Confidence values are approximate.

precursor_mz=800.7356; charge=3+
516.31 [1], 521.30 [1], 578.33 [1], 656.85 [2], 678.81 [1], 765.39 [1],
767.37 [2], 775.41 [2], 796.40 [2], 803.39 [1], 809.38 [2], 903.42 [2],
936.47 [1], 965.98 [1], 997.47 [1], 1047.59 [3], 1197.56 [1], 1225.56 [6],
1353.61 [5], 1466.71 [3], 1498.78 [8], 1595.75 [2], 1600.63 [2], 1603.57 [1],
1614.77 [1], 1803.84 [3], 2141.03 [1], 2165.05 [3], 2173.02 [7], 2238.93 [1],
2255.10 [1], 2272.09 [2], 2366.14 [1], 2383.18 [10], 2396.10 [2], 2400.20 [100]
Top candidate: KVN[+0.9840]ESTQNWHQLENIGNFIK [45%]; or KVNESTQN[+0.9840]WHQLENIGNFIK [40%]; or KVNESTQ[+0.9840]NWHQLENIGNFIK [10%]
From protein: Calponin-1 (Cnn1, Q08091)
Residues: 74-93
Precursor neutral mass: 2399.185 Da
Matched peaks, taking the likeliest candidate:
521.30	y4
578.33	y5
656.85	y11(2+)
903.42	b15-17(2+)
997.47	b17(2+)
1047.59	y9
1197.56	a10
1225.56	b10
1353.61	b11
1466.71	b12
1498.78	y12
1595.75	b13
2141.03	b18
2173.02	y18
2255.10	y19-17
2272.09	y19
2400.20	precursor

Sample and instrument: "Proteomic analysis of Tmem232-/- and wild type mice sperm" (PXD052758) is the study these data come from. Material from Mus musculus was analysed. Sample details: material: sperm from caudal epididymis; time: 8 weeks old; multiplexed genotypes: Tmem232 knockout and wild type. For digestion, trypsin was used. Spectra were acquired on timsTOF Pro. Multiply charged fragments may be listed at their singly charged m/z, since the data were charge-deconvoluted.